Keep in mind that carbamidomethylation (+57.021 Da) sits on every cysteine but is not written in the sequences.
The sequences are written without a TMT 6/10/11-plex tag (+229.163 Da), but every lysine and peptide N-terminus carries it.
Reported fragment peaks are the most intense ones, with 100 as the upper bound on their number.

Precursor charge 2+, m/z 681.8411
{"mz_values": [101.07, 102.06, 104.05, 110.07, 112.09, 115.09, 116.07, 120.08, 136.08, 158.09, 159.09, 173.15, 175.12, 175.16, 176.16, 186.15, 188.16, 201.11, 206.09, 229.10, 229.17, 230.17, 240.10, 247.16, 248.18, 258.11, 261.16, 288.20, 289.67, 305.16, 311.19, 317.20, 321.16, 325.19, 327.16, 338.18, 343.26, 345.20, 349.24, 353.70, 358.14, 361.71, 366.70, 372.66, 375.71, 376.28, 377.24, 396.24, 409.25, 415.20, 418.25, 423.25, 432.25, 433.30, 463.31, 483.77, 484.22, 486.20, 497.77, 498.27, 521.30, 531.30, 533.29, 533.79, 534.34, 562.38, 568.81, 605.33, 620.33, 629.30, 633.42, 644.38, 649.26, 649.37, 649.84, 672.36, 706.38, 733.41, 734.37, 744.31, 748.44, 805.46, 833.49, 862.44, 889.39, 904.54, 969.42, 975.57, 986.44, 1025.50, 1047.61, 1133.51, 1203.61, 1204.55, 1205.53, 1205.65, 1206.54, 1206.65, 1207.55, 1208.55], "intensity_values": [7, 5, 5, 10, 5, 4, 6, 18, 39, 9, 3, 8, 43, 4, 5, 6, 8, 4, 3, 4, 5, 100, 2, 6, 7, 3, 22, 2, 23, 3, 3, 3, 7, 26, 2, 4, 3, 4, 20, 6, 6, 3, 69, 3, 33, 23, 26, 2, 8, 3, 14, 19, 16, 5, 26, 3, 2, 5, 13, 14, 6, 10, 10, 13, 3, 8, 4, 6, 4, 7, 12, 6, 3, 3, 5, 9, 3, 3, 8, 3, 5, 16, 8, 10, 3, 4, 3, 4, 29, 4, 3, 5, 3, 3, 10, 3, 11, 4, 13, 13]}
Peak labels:
| m/z | ion |
|---|---|
| 175.12 | y1 +R |
| 338.18 | y2 +Y |
| 629.30 | y4 +QY |
| 889.39 | y6 +ME |
| 986.44 | y7 +P |
| 377.24 | b1 +F |
| 605.33 | b3 +PM |
| 734.37 | b4 +E |
| 862.44 | b5 +Q |
| 1025.50 | b6 +Y |
| 158.09 | y1-NH3 |
| 321.16 | y2-NH3 |
| 484.22 | y3-NH3 |
| 969.42 | y7-NH3 |
| 349.24 | a1 |
| 706.38 | a4 |
| 358.14 | int PME |
| 486.20 | int PMEQ |
| 649.26 | int PMEQY |
| 101.07 | immonium Q |
| 102.06 | immonium E |
| 104.05 | immonium M |
| 112.09 | immonium R-NH3 |
| 120.08 | immonium F |
| 136.08 | immonium Y |
| 230.17 | cleaved tag |
Peptide: FPMEQYYR, very high
Modified residues: only the fixed ones | Formula: C61[13C]4H92N13[15N]O16S | Matched intensity: 37% | Organism: Oreochromis niloticus | Residues the ladder does not order: none

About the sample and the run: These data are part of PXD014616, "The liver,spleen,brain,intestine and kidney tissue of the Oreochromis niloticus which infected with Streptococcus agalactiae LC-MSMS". Source organism: Oreochromis niloticus niloticus. Sample conditions: fraction: 5. The proteins had been digested by trypsin. Precursors were fragmented using HCD; instrument: Q Exactive.